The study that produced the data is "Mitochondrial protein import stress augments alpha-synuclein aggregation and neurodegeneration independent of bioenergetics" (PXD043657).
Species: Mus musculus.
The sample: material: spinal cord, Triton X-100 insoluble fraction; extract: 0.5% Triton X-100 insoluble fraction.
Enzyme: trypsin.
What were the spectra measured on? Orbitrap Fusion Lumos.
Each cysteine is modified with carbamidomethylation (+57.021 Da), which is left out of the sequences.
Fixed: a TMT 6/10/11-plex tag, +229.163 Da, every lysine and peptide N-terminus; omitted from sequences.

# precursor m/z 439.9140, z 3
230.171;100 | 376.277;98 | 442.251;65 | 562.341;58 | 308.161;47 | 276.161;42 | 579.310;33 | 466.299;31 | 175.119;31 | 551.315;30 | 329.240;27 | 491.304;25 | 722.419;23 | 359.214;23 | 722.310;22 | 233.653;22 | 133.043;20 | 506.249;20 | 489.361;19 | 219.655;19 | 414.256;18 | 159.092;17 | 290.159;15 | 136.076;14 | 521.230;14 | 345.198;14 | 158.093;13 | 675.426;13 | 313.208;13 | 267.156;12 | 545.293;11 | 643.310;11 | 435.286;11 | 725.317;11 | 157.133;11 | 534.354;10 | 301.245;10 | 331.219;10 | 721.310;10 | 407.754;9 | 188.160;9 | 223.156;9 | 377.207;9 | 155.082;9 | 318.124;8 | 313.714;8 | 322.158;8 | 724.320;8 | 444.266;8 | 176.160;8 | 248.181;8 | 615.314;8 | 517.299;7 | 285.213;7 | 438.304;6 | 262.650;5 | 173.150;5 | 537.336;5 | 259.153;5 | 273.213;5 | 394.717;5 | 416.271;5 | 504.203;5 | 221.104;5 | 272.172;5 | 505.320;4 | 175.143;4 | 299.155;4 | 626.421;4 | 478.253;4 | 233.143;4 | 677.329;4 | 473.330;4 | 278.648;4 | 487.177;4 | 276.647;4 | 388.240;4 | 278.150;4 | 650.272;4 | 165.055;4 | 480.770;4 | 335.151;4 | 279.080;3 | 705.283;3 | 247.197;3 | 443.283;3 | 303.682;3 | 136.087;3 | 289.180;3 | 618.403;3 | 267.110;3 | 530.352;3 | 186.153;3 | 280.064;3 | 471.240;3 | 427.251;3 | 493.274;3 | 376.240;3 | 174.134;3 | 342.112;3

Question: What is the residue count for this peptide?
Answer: Length: 7 residues.

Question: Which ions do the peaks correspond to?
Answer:
* 376.277 = y1+ +K
* 491.304 = y2+ +D
* 562.341 = y3+ +A
* 675.426 = y4+ +I
* 377.207 = b1+ +M(ox)
* 506.249 = b2+ +E
* 643.310 = b3+ +H
* 322.158 = b3++
* 442.251 = b2-CH4SO+
* 579.310 = b3-CH4SO+
* 478.253 = a2+
* 615.314 = a3+
* 230.171 = intact tag

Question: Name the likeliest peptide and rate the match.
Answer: M(ox)EHIADK
Probability correct: 98%

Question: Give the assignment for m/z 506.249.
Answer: m/z 506.249 is assigned as b2+, that is, the first 2 residues (ME), charge 1+.

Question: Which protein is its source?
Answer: ATP-sensitive inward rectifier potassium channel 10 (Kcnj10, Q9JM63), residues 41 to 47.

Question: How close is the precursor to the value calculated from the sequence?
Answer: Error +2.8 ppm vs. calculated m/z 439.9127.